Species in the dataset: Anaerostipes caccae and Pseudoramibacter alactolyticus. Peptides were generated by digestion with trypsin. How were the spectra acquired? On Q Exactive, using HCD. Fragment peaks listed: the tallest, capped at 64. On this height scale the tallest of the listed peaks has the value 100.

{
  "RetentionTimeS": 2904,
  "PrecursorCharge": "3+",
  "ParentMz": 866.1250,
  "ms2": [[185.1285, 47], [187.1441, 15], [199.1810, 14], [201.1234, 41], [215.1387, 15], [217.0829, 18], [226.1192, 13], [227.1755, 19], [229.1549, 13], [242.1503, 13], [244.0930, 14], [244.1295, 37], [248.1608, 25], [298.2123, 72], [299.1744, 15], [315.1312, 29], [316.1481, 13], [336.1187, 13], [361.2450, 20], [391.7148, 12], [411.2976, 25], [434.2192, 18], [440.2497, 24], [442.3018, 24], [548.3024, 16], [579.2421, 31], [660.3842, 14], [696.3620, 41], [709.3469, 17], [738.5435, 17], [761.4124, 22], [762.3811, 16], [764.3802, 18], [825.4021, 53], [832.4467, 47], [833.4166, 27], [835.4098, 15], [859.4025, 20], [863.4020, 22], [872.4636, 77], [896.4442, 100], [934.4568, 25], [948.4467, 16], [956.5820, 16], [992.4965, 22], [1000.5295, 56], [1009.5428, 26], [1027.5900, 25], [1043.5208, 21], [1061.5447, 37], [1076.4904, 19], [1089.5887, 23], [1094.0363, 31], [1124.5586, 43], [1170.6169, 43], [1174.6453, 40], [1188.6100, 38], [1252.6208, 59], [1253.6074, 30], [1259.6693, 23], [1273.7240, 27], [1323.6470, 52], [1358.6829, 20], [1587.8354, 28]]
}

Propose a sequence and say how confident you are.
ALILTGAGDKSFVAGADIAEM[Oxidation]STLTK
Confidence: almost certain, 99%
Not ruled out: none

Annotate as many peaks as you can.
896.4442 y8, 298.2123 b3, 1252.6208 y12, 825.4021 y7, 1323.6470 y13, 832.4467 y8-CH4SO, 185.1285 b2, 1124.5586 y10, 696.3620 y6, 1174.6453 b12, 1188.6100 y12-CH4SO, 315.1312 AGAD internal, 1587.8354 b17, 1273.7240 b13, 1009.5428 y9, 248.1608 y2, 1027.5900 b11, 411.2976 b4, 992.4965 y9-NH3, 361.2450 y3, 299.1744 VAGA internal, 244.0930 AGD internal

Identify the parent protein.
short-chain-enoyl-CoA hydratase (crt, B0M9N3, Anaerostipes caccae), residues 48 to 73.

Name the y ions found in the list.
y2, y3, y6, y7, y8, y9, y10, y12 and y13.